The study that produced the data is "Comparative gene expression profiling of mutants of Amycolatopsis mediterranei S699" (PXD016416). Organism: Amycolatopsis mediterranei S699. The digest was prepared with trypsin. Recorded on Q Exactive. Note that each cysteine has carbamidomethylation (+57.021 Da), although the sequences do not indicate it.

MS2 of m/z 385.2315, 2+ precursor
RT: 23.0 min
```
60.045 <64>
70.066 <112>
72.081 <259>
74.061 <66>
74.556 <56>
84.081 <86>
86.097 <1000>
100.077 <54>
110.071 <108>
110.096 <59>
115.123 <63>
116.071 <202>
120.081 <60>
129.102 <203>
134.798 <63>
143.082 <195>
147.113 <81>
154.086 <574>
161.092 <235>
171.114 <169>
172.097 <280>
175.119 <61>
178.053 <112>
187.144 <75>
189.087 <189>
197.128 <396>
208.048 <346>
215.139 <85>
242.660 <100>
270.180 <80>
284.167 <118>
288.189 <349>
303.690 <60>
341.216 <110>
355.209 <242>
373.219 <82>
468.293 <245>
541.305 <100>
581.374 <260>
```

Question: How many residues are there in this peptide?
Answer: Number of residues: 7.

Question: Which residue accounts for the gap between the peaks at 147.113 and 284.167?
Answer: Gap: 137.054 | Match: histidine (H) | Residue mass: 137.059

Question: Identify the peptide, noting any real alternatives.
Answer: STLLAHK
Match confidence: confident

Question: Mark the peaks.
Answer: a1 (60.045); Imm-T (74.061); Imm-K-NH3 (84.081); Imm-L/I (86.097); Imm-H (110.071); y1-H2O (129.102); y1 (147.113); a2 (161.092); b2 (189.087); y2 (284.167); y3 (355.209); y4 (468.293); y5 (581.374)